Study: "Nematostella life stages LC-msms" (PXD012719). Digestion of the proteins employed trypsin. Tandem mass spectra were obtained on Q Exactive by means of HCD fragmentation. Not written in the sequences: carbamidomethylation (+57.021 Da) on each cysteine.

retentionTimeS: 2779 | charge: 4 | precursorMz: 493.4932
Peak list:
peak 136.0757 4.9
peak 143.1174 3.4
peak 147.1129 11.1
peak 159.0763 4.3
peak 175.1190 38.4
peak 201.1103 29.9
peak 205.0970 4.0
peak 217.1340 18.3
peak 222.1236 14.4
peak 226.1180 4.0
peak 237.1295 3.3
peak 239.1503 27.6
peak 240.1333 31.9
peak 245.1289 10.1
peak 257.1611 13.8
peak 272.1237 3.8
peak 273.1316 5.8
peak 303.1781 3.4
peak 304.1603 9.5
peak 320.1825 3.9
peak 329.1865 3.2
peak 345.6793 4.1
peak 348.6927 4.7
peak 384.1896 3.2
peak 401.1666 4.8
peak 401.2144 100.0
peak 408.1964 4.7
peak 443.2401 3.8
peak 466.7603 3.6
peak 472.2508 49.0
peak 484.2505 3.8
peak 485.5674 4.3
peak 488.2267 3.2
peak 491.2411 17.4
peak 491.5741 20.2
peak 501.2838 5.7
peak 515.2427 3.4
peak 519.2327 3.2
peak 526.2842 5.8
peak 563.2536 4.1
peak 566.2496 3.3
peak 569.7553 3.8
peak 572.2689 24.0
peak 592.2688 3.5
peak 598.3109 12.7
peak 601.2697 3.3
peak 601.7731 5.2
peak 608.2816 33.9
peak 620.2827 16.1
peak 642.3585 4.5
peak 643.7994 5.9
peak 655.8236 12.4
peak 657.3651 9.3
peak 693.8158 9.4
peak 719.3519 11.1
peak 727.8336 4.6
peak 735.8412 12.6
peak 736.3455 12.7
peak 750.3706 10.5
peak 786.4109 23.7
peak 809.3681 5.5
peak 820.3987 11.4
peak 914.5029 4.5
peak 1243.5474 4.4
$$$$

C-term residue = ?
It is arginine (R).

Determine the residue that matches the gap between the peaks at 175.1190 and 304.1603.
Difference 129.0413, in line with glutamate (E) (residue mass 129.0426).

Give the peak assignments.
401.2144 is y3, 472.2508 is y4, 175.1190 is y1, 240.1333 is b2-NH3, 201.1103 is y3++, 239.1503 is b2-H2O, 572.2689 is y16+++, 786.4109 is y8, 217.1340 is PF-CO internal, 257.1611 is b2, 736.3455 is y14++ 13C, 598.3109 is y12++, 735.8412 is y14++, 655.8236 is y13++, 245.1289 is PF internal, 304.1603 is y2, 693.8158 is b13++, 526.2842 is y10++, 501.2838 is b4, 809.3681 is y15++, 914.5029 is y9, 642.3585 is y6, 226.1180 is QP internal, 484.2505 is b4-NH3, 384.1896 is y3-NH3

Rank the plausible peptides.
KQPFCDGSHKGSGIAPER [0.99]